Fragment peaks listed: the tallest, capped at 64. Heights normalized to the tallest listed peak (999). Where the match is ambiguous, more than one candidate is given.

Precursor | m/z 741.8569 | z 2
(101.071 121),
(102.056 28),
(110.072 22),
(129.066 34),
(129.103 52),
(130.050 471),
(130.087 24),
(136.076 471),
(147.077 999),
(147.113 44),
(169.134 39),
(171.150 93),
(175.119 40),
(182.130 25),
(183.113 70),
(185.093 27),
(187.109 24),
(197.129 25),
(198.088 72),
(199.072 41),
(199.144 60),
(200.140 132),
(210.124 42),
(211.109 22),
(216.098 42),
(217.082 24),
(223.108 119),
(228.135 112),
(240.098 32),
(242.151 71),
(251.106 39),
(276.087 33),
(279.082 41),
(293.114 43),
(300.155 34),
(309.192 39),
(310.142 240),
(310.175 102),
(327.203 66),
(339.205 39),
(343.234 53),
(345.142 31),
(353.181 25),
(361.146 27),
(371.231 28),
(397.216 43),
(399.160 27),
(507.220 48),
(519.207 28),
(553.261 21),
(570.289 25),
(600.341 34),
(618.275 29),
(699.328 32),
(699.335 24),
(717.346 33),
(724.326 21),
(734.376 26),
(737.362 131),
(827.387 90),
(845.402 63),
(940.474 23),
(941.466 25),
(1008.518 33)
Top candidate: QVVSSSEQLQSYQ - very high, 99%
Theoretical neutral mass: 1481.6998 Da; Precursor error: -0.4 ppm; Explained intensity: 75%; Backbone bonds with an ion: 6 of 12; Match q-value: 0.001; Precursor neutral mass: 1481.699 Da; Termini: one end was not made by the enzyme; Order not fixed by the main ion series: Q1-V2, S4-E7, L9-S11
Peak annotations:
101.071  a1+
102.056  imm(E)
129.066  y1-H2O+
130.050  y1-NH3+
136.076  imm(Y)
147.077  y1+
171.150  int. VV-CO
187.109  int. VS
198.088  int. QS-H2O
199.072  int. SE-H2O
199.144  int. VV
200.140  a2+
210.124  b2-H2O+
211.109  b2-NH3+
216.098  int. QS
217.082  int. SE
228.135  b2+
242.151  int. QL
293.114  y2-NH3+
309.192  b3-H2O+
310.142  y2+
310.175  b3-NH3+
327.203  b3+
345.142  int. SEQ
507.220  y4-H2O+
570.289  b6-H2O+
699.328  b7-H2O+
717.346  b7+
827.387  b8-H2O+
845.402  b8+
940.474  b9-H2O+
941.466  b9-NH3+

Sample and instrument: The analysed material came from Homo sapiens. Sample conditions: strain: HCT116 RAD21-mAID-mClover OsTIR1; material: chromatin-bound protein immunoprecipitate. Protein digestion was performed with trypsin. The data come from Q Exactive. Peaks come from MaxQuant's processed lists, in which most multiply charged fragments are given as 1+.